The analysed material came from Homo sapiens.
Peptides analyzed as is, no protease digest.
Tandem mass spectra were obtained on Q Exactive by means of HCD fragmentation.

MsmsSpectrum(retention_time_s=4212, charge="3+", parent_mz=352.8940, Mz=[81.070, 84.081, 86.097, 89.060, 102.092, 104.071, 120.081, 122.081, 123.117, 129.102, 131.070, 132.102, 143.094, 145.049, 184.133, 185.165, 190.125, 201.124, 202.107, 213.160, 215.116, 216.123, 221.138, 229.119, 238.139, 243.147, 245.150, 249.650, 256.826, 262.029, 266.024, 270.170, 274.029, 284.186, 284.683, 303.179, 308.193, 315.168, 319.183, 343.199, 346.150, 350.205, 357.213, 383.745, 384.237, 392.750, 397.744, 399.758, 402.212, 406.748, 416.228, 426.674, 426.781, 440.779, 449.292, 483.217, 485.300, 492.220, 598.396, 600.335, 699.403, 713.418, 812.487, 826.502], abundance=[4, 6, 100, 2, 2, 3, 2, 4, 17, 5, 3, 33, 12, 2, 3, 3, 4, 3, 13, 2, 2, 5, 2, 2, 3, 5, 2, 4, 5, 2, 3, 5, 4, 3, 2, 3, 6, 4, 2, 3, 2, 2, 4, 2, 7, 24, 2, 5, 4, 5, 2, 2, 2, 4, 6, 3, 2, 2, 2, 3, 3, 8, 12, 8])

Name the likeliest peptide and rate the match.
KEKVDLVLL
ID confidence: 98%

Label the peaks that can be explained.
imm L/I (86.097), y(1) (132.102), b(7) (812.487), b(6) (713.418), imm K-NH3 (84.081), b(7)(2+) (406.748), b(6)(2+) (357.213), b(5) (600.335), int(KVD) (343.199), int(LV-CO) (185.165), int(DL-CO) (201.124), int(DL) (229.119), int(LV) (213.160), b(7)-H2O(2+) (397.744)

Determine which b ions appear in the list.
b5, b6 and b7.

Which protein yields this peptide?
Electron transfer flavoprotein subunit beta (ETFB, P38117), residues 114 to 122.